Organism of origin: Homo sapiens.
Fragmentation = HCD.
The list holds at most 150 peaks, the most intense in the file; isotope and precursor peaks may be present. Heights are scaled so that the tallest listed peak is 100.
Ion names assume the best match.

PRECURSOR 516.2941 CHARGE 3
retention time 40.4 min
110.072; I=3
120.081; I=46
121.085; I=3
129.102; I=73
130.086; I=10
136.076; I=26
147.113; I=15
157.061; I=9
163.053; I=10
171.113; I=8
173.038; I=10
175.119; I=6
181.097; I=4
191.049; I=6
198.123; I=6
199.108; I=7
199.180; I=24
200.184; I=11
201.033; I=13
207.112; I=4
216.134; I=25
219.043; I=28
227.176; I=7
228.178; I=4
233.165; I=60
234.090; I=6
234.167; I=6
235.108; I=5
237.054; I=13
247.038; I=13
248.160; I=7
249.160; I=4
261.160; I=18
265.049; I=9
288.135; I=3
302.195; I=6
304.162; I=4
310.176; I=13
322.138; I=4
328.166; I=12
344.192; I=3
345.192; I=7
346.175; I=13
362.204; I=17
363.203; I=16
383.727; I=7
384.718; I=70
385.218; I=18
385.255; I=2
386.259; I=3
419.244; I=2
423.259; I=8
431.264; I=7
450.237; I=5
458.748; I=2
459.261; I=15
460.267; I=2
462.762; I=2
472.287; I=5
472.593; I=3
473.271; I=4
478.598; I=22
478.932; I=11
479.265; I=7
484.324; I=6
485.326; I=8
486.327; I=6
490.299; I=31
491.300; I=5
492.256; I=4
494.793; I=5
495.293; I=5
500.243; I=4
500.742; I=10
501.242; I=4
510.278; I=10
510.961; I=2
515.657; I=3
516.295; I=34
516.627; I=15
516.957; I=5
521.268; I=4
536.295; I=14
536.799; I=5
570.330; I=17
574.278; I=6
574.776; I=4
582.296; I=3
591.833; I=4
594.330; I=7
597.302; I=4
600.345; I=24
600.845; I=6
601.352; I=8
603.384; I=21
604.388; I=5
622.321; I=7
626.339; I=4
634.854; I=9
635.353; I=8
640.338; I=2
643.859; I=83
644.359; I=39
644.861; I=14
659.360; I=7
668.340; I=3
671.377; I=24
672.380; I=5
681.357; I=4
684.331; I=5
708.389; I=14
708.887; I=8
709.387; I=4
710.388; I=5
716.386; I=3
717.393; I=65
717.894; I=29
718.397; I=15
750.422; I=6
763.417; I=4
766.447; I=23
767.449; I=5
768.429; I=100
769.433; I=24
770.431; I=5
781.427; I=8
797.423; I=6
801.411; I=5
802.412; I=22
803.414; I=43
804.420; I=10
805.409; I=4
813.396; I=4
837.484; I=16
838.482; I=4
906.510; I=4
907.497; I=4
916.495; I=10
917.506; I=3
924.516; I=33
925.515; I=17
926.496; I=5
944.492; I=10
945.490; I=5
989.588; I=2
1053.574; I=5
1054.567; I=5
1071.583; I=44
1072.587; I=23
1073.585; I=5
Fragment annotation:
m/z 147.113: y1
m/z 248.160: y2
m/z 362.204: y3
m/z 490.299: y4
m/z 603.384: y5
m/z 302.195: y5++
m/z 766.447: y6
m/z 383.727: y6++
m/z 837.484: y7
m/z 419.244: y7++
m/z 924.516: y8
m/z 462.762: y8++
m/z 1071.583: y9
m/z 536.295: y9++
m/z 600.345: y10++
m/z 643.859: y11++
m/z 717.393: y12++
m/z 478.598: y12+++
m/z 261.160: b2
m/z 710.388: b6
m/z 781.427: b7
m/z 944.492: b8
m/z 129.102: y1-H2O
m/z 130.086: y1-NH3
m/z 344.192: y3-H2O
m/z 472.287: y4-H2O
m/z 473.271: y4-NH3
m/z 906.510: y8-H2O
m/z 907.497: y8-NH3
m/z 1053.574: y9-H2O
m/z 591.833: y10-NH3++
m/z 634.854: y11-H2O++
m/z 708.389: y12-H2O++
m/z 459.261: b4-NH3
m/z 763.417: b7-H2O
m/z 233.165: a2
m/z 916.495: a8
m/z 516.295: precursor+++
m/z 198.123: SK-H2O internal
m/z 207.112: FS-CO internal
m/z 216.134: SK internal
m/z 235.108: FS internal
m/z 322.138: SAY internal
m/z 345.192: FSK-H2O internal
m/z 363.203: FSK internal
m/z 450.237: SKFS internal
m/z 120.081: immonium F
m/z 136.076: immonium Y
m/z 121.085: immonium F isotope
m/z 234.167: a2 isotope
m/z 460.267: b4-NH3 isotope
m/z 478.932: y12+++ isotope
m/z 479.265: y12+++ 2nd isotope
m/z 491.300: y4 isotope
m/z 516.627: precursor+++ isotope
m/z 516.957: precursor+++ 2nd isotope
m/z 536.799: y9++ isotope
m/z 600.845: y10++ isotope
m/z 601.352: y10++ 2nd isotope
m/z 604.388: y5 isotope
m/z 635.353: y11-H2O++ isotope
m/z 644.359: y11++ isotope
m/z 644.861: y11++ 2nd isotope
m/z 708.887: y12-H2O++ isotope
m/z 709.387: y12-H2O++ 2nd isotope
m/z 717.894: y12++ isotope
m/z 718.397: y12++ 2nd isotope
m/z 767.449: y6 isotope
m/z 838.482: y7 isotope
m/z 917.506: a8 isotope
m/z 925.515: y8 isotope
m/z 945.490: b8 isotope
m/z 1072.587: y9 isotope
m/z 1073.585: y9 2nd isotope
Putative peptide: IFSKFSAYIKNTK (firm)
PTMs: none
Formula: C74H115N17O19
Monoisotopic mass: 1545.8555 Da
Mass error: +3.2 ppm
Species: Homo sapiens
Residues the ladder does not order: none